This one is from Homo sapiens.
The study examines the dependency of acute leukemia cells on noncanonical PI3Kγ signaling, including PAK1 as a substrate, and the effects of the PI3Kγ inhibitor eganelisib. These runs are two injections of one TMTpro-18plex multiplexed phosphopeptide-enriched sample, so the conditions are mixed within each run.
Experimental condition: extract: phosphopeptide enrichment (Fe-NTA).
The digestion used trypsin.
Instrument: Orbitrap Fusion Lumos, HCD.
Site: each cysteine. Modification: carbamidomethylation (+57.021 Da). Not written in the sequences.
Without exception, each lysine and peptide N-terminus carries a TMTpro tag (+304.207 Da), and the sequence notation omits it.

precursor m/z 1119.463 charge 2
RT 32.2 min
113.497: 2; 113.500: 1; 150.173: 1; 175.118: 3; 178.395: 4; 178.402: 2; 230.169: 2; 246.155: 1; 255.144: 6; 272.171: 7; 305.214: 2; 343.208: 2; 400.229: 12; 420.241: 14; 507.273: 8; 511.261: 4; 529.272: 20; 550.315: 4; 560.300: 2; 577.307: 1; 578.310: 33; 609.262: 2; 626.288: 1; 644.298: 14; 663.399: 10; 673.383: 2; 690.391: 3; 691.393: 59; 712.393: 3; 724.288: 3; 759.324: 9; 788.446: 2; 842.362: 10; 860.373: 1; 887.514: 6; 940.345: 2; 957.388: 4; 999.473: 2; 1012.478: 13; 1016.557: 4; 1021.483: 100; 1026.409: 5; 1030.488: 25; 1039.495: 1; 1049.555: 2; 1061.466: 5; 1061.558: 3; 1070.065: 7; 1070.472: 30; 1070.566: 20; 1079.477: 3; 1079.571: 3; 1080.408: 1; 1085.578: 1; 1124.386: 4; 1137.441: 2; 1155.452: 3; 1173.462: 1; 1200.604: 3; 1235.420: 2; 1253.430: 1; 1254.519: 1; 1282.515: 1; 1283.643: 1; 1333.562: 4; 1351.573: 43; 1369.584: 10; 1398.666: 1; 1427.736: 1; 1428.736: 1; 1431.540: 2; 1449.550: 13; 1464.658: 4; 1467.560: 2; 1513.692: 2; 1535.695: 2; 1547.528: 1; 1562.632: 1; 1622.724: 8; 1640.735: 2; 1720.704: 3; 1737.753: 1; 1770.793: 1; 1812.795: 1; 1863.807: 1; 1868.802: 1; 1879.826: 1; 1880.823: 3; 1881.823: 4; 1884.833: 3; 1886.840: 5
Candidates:
1. DSAIPVES[+79.9663]DT[+79.9663]DDEGAPR	almost certain
Modifications: phosphorylation on S8 and phosphorylation on T10; Formula: C79[13C]7H139N21[15N]2O42P2; Calculated mass: 2236.9099 Da; Cleavages seen: 15 of 16; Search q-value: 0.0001; Protein: 60S ribosomal export protein NMD3 (NMD3, Q96D46); Protein positions: 461-477; Order not fixed by the main ion series: S8-D9
Peak identities: 175.12 [y1], 255.14 [y2-NH3], 272.17 [y2], 305.21 [tag ion], 343.21 [y3], 400.23 [y4], 420.24 [b1], 507.27 [b2], 511.26 [y5-H2O], 529.27 [y5], 550.32 [a3], 560.30 [b3-H2O], 578.31 [b3], 626.29 [y6-H2O], 644.30 [y6], 663.40 [a4], 673.38 [b4-H2O], 691.39 [b4], 759.32 [y7], 788.45 [b5], 842.36 [y8-H3PO4], 887.51 [b6], 940.35 [y8], 957.39 [y9-H3PO4], 1016.56 [b7], 1070.47 [precursor-H3PO4^2], 1085.58 [b8-H3PO4], 1124.39 [y10-H3PO4], 1200.60 [b9-H3PO4], 1253.43 [y11-H3PO4], 1449.55 [y13-H3PO4], 1547.53 [y13], 1562.63 [y14-H3PO4], 1720.70 [y16-H3PO4]